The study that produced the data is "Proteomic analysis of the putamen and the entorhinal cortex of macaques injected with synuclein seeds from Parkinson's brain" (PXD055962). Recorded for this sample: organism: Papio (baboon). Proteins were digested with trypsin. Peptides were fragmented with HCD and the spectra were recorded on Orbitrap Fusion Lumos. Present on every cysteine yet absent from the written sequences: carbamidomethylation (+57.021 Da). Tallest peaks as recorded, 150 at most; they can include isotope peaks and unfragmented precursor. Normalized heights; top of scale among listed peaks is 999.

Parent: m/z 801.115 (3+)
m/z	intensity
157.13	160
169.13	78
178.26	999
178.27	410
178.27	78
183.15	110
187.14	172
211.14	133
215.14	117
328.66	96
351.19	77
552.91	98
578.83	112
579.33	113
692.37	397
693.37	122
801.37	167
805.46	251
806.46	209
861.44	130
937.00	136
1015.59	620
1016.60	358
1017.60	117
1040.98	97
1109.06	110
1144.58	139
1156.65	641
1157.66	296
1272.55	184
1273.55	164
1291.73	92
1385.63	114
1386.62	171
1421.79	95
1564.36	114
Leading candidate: TIIGSFNGALATVPVQDLGSTVIK, probability 60%
Observed mass: 2400.323 Da
Assigned peaks:
mz,ion
187.14,a2
215.14,b2
578.83,y11(2+)
579.33,y11(2+) 13C
861.44,b9
1156.65,y11
1157.66,y11 13C